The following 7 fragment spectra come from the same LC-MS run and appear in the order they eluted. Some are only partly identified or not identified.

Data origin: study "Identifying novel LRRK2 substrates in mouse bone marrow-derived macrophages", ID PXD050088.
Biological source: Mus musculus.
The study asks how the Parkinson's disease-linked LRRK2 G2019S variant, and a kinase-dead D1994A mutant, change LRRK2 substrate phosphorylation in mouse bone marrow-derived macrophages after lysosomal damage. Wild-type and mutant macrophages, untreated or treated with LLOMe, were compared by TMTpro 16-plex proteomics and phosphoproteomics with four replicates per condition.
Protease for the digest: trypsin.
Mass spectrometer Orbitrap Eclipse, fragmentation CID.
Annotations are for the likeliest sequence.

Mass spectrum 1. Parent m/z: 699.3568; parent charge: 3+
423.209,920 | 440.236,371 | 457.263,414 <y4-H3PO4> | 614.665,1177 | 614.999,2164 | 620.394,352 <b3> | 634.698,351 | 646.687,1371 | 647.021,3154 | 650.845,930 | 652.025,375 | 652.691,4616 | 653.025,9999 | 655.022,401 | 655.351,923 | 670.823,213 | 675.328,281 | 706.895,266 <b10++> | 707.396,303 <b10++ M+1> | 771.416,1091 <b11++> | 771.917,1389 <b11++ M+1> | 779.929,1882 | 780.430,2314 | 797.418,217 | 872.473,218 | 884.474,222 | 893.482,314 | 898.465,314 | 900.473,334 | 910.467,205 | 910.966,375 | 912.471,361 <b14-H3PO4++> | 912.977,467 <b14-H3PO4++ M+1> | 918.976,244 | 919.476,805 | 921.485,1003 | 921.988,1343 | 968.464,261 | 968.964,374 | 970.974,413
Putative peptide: (+304.21)-TITPQNAPREES(+79.97)RGR [90%]
Explained intensity: 11%
Cleavages seen: 3 of 14

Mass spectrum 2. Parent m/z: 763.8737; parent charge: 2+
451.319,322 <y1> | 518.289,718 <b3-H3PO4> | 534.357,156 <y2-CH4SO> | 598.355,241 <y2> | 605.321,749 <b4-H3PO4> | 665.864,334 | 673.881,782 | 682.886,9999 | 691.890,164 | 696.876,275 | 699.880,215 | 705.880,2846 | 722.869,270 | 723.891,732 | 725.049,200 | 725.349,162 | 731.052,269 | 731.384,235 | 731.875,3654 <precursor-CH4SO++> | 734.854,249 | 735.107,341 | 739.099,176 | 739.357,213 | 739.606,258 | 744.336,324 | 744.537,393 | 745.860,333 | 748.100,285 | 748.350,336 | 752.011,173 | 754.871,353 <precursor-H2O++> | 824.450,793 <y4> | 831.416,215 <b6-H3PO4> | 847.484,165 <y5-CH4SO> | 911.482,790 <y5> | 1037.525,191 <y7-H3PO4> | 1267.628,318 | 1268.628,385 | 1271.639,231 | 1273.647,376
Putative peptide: (+304.21)-SGS(+79.97)SPEM(+15.99)K(+304.21) [65%] / (+304.21)-S(+79.97)GSSPEM(+15.99)K(+304.21) [25%]

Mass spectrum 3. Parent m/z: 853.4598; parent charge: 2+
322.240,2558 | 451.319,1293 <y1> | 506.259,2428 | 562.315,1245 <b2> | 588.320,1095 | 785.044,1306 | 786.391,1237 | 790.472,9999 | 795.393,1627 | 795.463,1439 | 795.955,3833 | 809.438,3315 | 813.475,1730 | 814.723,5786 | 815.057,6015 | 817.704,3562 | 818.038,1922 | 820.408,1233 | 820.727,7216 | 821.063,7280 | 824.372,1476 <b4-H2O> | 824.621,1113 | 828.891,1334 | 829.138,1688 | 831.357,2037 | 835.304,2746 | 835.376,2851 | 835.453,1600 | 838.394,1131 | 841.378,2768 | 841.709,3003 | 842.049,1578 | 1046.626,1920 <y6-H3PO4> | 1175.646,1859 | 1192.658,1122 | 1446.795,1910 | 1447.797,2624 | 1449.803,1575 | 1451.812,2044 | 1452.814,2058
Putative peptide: (+304.21)-QES(+79.97)LQERK(+304.21) [90%]
Explained intensity: 6%
Cleavages seen: 2 of 7

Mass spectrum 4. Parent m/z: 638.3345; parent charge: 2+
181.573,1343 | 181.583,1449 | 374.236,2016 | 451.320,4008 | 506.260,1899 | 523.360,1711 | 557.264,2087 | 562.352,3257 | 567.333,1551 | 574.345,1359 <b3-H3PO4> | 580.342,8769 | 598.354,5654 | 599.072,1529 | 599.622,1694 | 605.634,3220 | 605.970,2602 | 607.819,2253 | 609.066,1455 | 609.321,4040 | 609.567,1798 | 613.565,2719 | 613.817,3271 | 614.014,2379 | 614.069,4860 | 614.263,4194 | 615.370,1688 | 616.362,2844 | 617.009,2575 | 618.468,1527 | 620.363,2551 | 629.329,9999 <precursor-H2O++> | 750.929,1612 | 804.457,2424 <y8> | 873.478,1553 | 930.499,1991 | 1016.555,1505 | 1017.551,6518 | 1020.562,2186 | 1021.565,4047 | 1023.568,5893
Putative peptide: (+304.21)-S(+79.97)LSGATVTR [90%]
Explained intensity: 11%
Cleavages seen: 1 of 8

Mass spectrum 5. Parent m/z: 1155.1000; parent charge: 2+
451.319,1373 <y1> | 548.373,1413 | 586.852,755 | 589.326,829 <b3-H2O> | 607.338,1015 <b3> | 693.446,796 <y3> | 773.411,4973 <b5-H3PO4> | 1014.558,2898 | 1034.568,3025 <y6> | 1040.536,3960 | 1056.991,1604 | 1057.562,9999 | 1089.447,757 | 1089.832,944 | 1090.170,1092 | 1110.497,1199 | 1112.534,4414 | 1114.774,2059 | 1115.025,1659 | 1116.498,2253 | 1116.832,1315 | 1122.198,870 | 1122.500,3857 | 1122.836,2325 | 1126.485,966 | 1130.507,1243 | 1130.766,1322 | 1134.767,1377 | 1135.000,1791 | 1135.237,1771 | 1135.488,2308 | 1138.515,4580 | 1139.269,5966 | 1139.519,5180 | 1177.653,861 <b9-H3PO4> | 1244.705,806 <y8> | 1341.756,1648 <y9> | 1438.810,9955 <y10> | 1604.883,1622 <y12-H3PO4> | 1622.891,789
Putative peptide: (+304.21)-SQSPS(+79.97)PPPLPEDLEK(+304.21) [50%] / (+304.21)-SQS(+79.97)PSPPPLPEDLEK(+304.21) [40%] / (+304.21)-S(+79.97)QSPSPPPLPEDLEK(+304.21) [10%]

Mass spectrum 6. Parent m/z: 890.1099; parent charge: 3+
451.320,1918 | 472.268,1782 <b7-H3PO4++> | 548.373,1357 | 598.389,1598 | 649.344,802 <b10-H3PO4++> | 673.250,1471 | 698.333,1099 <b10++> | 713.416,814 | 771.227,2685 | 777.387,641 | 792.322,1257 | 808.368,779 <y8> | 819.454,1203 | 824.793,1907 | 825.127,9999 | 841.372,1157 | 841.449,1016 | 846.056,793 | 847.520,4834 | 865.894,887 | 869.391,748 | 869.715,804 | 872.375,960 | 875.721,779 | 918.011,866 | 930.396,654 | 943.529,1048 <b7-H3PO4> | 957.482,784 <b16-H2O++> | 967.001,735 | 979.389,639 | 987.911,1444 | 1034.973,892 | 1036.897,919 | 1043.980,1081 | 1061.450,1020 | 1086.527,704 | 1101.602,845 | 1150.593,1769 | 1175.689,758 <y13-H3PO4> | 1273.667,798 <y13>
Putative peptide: (+304.21)-GRDAGLS(+79.97)PEQPALALAGVAAS(+79.97)PR [60%]

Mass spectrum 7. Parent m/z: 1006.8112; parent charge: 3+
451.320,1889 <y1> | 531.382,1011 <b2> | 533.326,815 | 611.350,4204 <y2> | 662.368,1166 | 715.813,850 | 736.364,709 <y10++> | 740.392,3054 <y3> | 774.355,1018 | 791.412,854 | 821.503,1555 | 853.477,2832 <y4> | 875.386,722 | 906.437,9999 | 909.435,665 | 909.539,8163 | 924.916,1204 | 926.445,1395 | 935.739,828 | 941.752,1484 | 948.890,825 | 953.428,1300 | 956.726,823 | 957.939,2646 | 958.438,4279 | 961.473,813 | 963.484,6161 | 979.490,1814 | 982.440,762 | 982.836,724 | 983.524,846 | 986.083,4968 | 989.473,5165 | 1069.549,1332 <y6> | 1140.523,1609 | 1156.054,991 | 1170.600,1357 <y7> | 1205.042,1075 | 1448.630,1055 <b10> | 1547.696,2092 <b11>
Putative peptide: (+304.21)-IISENS(+79.97)M(+15.99)DSAVSDVTSELEC(+57.02)K(+304.21) [35%] / (+304.21)-IIS(+79.97)ENSM(+15.99)DSAVSDVTSELEC(+57.02)K(+304.21) [30%] / (+304.21)-IISENSM(+15.99)DS(+79.97)AVSDVTSELEC(+57.02)K(+304.21) [20%]